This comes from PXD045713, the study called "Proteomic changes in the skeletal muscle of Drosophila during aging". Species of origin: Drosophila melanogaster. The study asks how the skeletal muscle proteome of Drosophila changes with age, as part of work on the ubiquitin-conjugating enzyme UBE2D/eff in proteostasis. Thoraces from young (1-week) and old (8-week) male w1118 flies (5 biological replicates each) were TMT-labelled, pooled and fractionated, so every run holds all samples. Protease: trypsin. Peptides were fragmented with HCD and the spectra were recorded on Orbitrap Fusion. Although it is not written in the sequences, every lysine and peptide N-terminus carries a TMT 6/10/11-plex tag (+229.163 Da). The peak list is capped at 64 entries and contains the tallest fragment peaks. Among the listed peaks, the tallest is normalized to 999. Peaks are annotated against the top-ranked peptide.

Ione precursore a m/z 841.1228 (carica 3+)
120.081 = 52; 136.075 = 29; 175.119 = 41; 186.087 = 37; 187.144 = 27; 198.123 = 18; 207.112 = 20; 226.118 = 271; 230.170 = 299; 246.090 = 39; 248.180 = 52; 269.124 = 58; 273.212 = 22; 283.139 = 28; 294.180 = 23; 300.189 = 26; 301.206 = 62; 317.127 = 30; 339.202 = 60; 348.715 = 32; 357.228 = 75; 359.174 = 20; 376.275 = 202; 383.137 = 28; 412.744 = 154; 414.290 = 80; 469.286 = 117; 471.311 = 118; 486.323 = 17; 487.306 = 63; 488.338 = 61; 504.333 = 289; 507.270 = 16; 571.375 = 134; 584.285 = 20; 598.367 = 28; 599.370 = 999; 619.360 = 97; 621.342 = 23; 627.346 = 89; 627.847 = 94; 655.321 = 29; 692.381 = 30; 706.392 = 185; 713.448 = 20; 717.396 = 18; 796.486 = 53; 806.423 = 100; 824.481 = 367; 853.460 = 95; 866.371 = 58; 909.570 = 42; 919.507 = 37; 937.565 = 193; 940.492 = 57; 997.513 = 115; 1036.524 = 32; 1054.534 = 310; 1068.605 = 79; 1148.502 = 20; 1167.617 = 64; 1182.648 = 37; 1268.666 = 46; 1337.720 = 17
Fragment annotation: b4+ = 599.370, b6+ = 824.481, y8+ = 1054.534, intact tag = 230.170, y2+ = 504.333, int QP = 226.118, y1+ = 376.275, b7+ = 937.565, y4+ = 706.392, a4+ = 571.375, b3+ = 471.311, y7+ = 997.513, y3+ = 619.360, y5+ = 853.460, b2+ = 414.290, b8+ = 1068.605, y9+ = 1167.617, y2-NH3+ = 487.306, b1+ = 301.206, int PQL = 339.202, y6+ = 940.492, a6+ = 796.486, immonium F = 120.081, y10+ = 1268.666, a7+ = 909.570, int MN = 246.090, b9+ = 1182.648, int GQ = 186.087, y8-H2O+ = 1036.524, int MNA = 317.127, int PQLMNA = 655.321, int GQP = 283.139, a1+ = 273.212, int LMN = 359.174, int PQLMN = 584.285, int QP-CO = 198.123, y2-H2O+ = 486.323
Possible peptides:
1. ALGQPQLMNATLGGSFSDQK, 0.99
Mods: only the fixed ones
Elemental formula: C104[13C]8H183N27[15N]2O34S
Theoretical neutral mass: 2520.3412 Da
Mass error: +2.1 ppm
Intensity explained: 78%
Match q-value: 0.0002
Species: Drosophila melanogaster
Measured neutral mass: 2520.347 Da